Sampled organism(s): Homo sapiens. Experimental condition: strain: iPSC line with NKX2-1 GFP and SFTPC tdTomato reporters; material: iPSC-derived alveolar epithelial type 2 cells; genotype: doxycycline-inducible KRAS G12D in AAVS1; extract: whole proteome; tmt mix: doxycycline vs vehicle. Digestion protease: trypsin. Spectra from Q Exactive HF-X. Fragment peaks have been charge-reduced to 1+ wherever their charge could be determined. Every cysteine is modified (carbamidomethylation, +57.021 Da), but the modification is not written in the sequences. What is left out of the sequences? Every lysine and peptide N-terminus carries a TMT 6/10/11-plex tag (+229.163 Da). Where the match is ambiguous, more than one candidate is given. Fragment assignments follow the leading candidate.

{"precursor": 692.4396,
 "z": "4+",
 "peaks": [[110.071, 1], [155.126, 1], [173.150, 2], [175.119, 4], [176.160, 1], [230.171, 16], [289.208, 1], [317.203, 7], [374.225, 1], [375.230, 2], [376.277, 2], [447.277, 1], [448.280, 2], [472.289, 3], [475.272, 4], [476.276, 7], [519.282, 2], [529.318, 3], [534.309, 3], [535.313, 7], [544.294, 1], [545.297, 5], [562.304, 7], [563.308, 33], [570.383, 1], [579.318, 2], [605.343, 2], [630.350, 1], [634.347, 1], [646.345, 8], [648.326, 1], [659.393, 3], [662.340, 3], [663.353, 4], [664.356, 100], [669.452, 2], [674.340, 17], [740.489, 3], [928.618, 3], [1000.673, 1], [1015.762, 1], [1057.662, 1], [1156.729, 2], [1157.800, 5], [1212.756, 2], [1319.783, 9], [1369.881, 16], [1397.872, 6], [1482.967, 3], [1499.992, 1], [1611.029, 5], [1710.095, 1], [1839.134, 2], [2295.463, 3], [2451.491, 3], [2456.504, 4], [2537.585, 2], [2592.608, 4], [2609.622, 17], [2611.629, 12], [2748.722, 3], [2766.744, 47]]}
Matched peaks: {"y1": 175.12, "y4": 472.29, "y6": 928.62, "y7": 1057.66, "y8": 1156.73, "y10": 1397.87, "b4": 1157.80, "b6": 1369.88, "b7": 1482.97, "b8": 1611.03, "b9": 1710.10, "b10": 1839.13, "b12": 2295.46, "a3": 1015.76, "parent": 2766.74, "cleaved tag": 230.17}
Possible identities:
1) KKVNPDLQVEVKPSIR, probability 90%
PTMs: only the fixed ones | Elemental formula: C114[13C]16H224N28[15N]4O32 | Calculated monoisotopic mass: 2765.7303 Da | Bonds covered: 8 of 15 | Protein match: Zinc finger RNA-binding protein (ZFR, Q96KR1) | Protein's organism: Homo sapiens | Observed mass: 2765.729 Da